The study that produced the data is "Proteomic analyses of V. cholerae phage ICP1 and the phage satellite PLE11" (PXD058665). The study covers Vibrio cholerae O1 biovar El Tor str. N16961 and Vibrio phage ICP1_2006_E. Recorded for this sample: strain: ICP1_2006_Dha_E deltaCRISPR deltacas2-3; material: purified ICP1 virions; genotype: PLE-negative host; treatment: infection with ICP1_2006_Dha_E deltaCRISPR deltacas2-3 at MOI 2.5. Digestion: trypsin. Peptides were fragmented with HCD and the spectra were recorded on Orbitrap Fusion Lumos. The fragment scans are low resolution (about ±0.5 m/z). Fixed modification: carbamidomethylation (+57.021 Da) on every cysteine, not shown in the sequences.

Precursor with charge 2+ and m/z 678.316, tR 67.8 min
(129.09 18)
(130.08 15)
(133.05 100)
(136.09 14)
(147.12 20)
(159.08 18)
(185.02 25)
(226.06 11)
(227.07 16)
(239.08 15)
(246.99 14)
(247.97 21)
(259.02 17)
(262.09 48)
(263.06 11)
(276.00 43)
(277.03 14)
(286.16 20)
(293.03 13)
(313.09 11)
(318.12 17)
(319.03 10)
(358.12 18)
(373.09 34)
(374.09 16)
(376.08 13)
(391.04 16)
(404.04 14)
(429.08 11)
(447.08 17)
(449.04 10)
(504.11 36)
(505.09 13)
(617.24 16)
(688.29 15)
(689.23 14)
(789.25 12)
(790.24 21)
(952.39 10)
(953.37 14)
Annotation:
129.09	y(1)-H2O
136.09	imm. Y
147.12	y(1)
247.97	a(2)
262.09	y(2)
276.00	b(2)
373.09	y(3)-H2O
376.08	a(3)
391.04	y(3)
404.04	b(3)
504.11	y(4)
505.09	y(4) isotope
617.24	y(5)
688.29	y(6)
789.25	y(7)
952.39	y(8)
Best hit: DCQYTALLEDK 99%
Mods: only the fixed ones | Matched intensity: 43% | Bonds covered: 9 of 10 | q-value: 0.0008 | Neutral mass: 1354.617 Da | Order taken from the database: D1-C2